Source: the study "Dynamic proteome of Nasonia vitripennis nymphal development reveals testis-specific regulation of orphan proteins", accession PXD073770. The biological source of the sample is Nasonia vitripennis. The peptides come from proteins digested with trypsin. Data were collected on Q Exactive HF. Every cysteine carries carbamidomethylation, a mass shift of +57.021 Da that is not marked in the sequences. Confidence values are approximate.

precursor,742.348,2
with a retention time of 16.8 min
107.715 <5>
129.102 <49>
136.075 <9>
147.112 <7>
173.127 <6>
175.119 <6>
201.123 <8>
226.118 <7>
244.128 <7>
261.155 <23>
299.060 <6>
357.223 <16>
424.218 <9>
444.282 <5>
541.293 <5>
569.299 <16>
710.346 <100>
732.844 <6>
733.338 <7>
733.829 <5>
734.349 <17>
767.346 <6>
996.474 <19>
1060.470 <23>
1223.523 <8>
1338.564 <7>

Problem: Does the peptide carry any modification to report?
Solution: Yep: oxidation on M7.

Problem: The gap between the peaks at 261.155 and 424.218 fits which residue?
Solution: The gap equals 163.063 and corresponds to tyrosine (Y), which has a residue mass of 163.063.

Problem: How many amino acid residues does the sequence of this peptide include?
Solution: 12 residues in total.

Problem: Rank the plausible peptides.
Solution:
- SIRPDNM[Oxidation]TEYNK, probability 0.99

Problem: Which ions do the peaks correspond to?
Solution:
prec-CH4SO^2	710.346
y1-H2O	129.102
y2	261.155
b9	1060.470
b9-CH4SO	996.474
b5	569.299
b3	357.223
imm. Y	136.075
y3	424.218
b10	1223.523
b2	201.123
y1	147.112
prec-H2O^2	733.338
y2-NH3	244.128
a2	173.127
prec-NH3^2	733.829

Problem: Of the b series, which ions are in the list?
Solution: b2, b3, b5, b9 and b10.

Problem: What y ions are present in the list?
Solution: y1, y2 and y3.